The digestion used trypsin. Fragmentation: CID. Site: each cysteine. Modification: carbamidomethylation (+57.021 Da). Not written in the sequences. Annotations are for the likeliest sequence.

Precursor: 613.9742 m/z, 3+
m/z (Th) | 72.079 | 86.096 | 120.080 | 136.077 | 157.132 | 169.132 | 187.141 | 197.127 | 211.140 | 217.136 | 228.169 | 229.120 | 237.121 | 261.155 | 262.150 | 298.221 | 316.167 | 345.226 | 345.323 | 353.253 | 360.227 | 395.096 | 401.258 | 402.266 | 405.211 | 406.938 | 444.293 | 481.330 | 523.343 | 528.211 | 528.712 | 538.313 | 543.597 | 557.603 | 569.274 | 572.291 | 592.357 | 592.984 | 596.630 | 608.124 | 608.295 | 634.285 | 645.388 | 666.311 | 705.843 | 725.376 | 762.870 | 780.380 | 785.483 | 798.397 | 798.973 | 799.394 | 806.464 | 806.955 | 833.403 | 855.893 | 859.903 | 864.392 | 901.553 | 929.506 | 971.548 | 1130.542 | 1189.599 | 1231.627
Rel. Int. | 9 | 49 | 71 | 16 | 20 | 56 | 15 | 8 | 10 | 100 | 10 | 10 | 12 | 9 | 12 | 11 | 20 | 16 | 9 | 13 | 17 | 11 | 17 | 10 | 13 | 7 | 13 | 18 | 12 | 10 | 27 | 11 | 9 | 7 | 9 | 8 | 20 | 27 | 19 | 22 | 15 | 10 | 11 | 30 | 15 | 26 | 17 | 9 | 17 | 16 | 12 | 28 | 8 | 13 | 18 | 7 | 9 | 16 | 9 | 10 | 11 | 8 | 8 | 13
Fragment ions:
345.226 → y(3)
444.293 → y(4)
785.483 → y(7)
705.843 → y(14)²⁺
762.870 → y(15)²⁺
798.397 → y(16)²⁺
316.167 → b(3)
217.136 → a(2)
608.295 → prec-NH3³⁺
72.079 → immonium V
86.096 → immonium L/I
Peptide candidates: {"LMANSAGSVADLVEVGIR with a potassium ion in place of a proton (+37.956 Da) (unlocalised)": "toss-up, 40%"}
Observed mass: 1838.901 Da